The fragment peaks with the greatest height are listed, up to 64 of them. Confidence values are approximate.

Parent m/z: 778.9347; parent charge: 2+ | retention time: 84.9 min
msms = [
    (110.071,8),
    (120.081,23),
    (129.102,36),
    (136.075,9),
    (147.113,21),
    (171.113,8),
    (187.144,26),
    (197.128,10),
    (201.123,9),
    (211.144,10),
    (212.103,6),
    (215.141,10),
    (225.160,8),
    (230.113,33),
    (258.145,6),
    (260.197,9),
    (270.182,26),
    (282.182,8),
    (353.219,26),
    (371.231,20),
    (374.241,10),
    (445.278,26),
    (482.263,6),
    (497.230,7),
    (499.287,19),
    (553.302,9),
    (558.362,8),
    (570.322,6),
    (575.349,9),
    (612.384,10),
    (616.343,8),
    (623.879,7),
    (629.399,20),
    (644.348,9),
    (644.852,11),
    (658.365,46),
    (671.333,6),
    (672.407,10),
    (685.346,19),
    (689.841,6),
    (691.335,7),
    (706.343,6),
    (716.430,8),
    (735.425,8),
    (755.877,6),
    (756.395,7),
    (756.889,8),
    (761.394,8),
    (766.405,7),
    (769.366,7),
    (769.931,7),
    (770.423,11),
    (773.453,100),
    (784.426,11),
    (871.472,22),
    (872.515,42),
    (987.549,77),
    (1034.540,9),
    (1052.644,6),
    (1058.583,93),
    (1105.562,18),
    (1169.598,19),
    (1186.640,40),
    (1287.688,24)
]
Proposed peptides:
  LGVTQADVGSALANLK [99%]
Modified residues: none; Elemental formula: C67H117N19O23; Calculated mass: 1555.8570 Da; Error: -1.4 ppm; Matched intensity: 68%; Measured neutral mass: 1555.855 Da; Order not fixed by the main ion series: L1-G2
What each peak is: 773.453 [y8] | 1058.583 [y11] | 987.549 [y10] | 872.515 [y9] | 1186.640 [y12] | 129.102 [y1-18] | 230.113 [internal TQ] | 270.182 [b3] | 353.219 [b4-18] | 445.278 [y4] | 1287.688 [y13] | 147.113 [y1] | 371.231 [b4] | 629.399 [y6] | 685.346 [b7] | 499.287 [b5] | 770.423 [precursor-17(2+)] | 784.426 [b8] | 644.852 [y13(2+)+i] | 374.241 [y3] | 201.123 [internal VT] | 553.302 [b6-17] | 644.348 [y13(2+)] | 260.197 [y2] | 558.362 [y5] | 716.430 [y7] | 171.113 [b2] | 766.405 [b8-18] | 769.931 [precursor-18(2+)] | 258.145 [internal GVT] | 482.263 [b5-17] | 212.103 [internal TQ-18] | 570.322 [b6]

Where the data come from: organism=Homo sapiens. Sample conditions: strain: U2OS; treatment: hydroxyurea; time: 24 h; extract: His10-SUMO-2 conjugate purification (denaturing). Protein digestion was performed with trypsin. Frag. method: HCD.